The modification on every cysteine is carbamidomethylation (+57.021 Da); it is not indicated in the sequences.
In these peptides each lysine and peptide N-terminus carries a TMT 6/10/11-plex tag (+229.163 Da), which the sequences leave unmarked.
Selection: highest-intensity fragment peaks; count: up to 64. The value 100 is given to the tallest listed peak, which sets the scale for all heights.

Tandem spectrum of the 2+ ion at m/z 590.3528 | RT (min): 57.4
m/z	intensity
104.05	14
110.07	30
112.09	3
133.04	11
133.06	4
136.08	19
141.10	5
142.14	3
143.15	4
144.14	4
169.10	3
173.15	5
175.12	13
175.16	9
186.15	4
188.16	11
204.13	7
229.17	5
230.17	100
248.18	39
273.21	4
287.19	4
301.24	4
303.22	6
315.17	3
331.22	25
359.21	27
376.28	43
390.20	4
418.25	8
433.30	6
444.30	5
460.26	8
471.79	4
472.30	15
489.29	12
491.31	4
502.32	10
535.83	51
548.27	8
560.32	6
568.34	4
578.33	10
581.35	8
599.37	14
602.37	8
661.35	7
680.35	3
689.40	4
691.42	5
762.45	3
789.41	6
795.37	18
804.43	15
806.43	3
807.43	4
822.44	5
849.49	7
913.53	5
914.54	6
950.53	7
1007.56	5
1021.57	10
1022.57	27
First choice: TSALSDK
Probability correct: 0.99
PTMs: only the fixed ones
Molecular formula: C45[13C]8H92N10[15N]2O17
Intensity explained: 36%
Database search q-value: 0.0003
Precursor neutral mass: 1178.691 Da
Labelled peaks:
y1 +K: 376.28
y2 +D: 491.31
y3 +S: 578.33
y4 +L: 691.42
y5 +A: 762.45
y6 +S: 849.49
b1 +T: 331.22
b2 +S: 418.25
b3 +A: 489.29
b4 +L: 602.37
b5 +S: 689.40
b6 +D: 804.43
y3-H2O: 560.32
a1: 303.22
precursor-H2O++: 581.35
cleaved tag: 230.17

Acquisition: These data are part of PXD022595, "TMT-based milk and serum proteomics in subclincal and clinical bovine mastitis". This sample is of Bos taurus origin. The sample: material: serum. Digestion: trypsin. Acquisition was done on Q Exactive.